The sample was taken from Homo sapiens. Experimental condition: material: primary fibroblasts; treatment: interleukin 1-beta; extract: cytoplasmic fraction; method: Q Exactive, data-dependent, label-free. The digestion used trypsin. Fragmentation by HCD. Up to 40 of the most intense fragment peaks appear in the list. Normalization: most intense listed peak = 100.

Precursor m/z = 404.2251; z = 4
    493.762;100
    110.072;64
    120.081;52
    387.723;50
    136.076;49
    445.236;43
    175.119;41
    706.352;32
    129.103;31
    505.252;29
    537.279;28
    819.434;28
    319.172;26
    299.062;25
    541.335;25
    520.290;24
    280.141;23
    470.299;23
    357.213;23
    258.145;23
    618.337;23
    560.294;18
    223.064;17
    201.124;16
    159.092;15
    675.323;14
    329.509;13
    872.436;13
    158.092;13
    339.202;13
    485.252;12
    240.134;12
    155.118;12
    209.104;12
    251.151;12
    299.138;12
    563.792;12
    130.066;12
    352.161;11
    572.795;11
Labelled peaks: 175.119 (y1 +R), 319.172 (y3 +GS), 505.252 (y4 +W), 618.337 (y5 +L), 387.723 (y6²⁺ +R), 445.236 (y7²⁺ +D), 493.762 (y8²⁺ +P), 329.509 (y8³⁺), 537.279 (y9²⁺ +S), 572.795 (y10²⁺ +A), 258.145 (b2 +KE), 357.213 (b3 +V), 470.299 (b4 +L), 541.335 (b5 +A), 158.092 (y1-NH3), 872.436 (y7-NH3), 485.252 (y8-NH3²⁺), 563.792 (y10-H2O²⁺), 240.134 (b2-H2O), 339.202 (b3-H2O), 159.092 (imm. W)
Top candidate: KEVLASPDRLWGSR [99%]
Mods: none
Monoisotopic mass: 1612.8685 Da
Mass error: +1.7 ppm
Cleavages seen: 11 of 13
Source protein: 182 kDa tankyrase-1-binding protein (TNKS1BP1, Q9C0C2)
Position in protein: 173-186
Organism: Homo sapiens
Order not fixed by the main ion series: K1-E2, G12-S13